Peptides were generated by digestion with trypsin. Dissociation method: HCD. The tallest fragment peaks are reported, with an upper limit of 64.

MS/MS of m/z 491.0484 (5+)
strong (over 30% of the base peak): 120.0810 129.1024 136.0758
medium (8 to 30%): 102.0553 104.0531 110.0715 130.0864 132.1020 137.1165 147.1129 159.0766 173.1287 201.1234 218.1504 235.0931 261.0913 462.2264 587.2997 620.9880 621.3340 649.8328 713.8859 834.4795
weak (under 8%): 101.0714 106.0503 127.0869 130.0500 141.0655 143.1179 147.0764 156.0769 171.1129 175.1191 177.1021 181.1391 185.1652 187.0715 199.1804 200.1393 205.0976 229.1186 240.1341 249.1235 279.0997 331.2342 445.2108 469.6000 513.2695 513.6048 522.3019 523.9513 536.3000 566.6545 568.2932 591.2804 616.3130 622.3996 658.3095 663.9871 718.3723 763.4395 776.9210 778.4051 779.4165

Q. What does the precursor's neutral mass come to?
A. With 1.00728 as the proton mass, (m/z − 1.00728) × 5 = 2450.206 Da.

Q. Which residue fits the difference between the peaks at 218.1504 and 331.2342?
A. Difference 113.0838, in line with leucine or isoleucine (L/I) (residue mass 113.0841).

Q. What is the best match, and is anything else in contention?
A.
1. KGEFETGFEKGGQTREHAMLAK (0.99)

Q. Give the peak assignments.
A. 147.1129 y1 +K | 218.1504 y2 +A | 331.2342 y3 +L | 621.3340 y11^2+ | 649.8328 y12^2+ +G | 713.8859 y13^2+ +K | 778.4051 y14^2+ +E | 568.2932 y15^3+ +F | 587.2997 y16^3+ +G | 620.9880 y17^3+ +T | 462.2264 b4 | 591.2804 b5 +E | 663.9871 b18^3+ | 129.1024 y1-H2O | 130.0864 y1-NH3 | 200.1393 y2-H2O | 201.1234 y2-NH3 | 445.2108 b4-NH3 | 101.0714 immonium Q | 102.0553 immonium E | 104.0531 immonium M | 110.0715 immonium H | 120.0810 immonium F

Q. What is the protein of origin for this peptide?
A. Eukaryotic peptide chain release factor GTP-binding subunit ERF3B (GSPT2, Q8IYD1), residues 316 to 337 (not unique: other genes encoding it, 1).